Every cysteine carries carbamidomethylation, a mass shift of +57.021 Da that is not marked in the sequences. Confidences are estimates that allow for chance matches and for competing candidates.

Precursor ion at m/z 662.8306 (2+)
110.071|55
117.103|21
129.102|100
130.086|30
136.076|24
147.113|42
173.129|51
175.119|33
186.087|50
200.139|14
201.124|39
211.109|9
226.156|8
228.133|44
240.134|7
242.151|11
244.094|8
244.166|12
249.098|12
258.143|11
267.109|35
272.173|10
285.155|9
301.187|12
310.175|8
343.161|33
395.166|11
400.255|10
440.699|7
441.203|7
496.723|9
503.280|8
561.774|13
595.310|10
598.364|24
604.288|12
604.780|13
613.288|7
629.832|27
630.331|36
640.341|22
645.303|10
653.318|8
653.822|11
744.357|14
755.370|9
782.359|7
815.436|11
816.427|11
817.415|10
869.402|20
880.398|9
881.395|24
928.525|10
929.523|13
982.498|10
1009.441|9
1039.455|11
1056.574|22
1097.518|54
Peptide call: VQDLNDHNLEK (99%)
PTMs: none
Formula: C55H89N17O21
Calculated monoisotopic mass: 1323.6419 Da
Mass error: +3.6 ppm
Matched intensity: 43%
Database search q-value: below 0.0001
Protein: DnaJ homolog subfamily C member 10 (A0A7M7G7L2)
Residues: 665-675
Species: Nasonia vitripennis
Measured neutral mass: 1323.647 Da
Fragment annotation: 147.113 (y1) | 503.280 (y4) | 640.341 (y5) | 755.370 (y6) | 869.402 (y7) | 982.498 (y8) | 1097.518 (y9) | 613.288 (y10(2+)) | 228.133 (b2) | 343.161 (b3) | 129.102 (y1-H2O) | 130.086 (y1-NH3) | 258.143 (y2-H2O) | 604.288 (y10-H2O(2+)) | 604.780 (y10-NH3(2+)) | 211.109 (b2-NH3) | 200.139 (a2) | 653.822 (prec-H2O(2+)) | 110.071 (Imm-H)

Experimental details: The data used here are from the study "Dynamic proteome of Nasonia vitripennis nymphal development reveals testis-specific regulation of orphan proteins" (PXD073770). The sample derives from Nasonia vitripennis. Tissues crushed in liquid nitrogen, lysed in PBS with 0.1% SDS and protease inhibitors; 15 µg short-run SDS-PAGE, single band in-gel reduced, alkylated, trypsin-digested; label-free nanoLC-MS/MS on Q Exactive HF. Proteins were digested with trypsin. Mass spectrometer used: Q Exactive HF.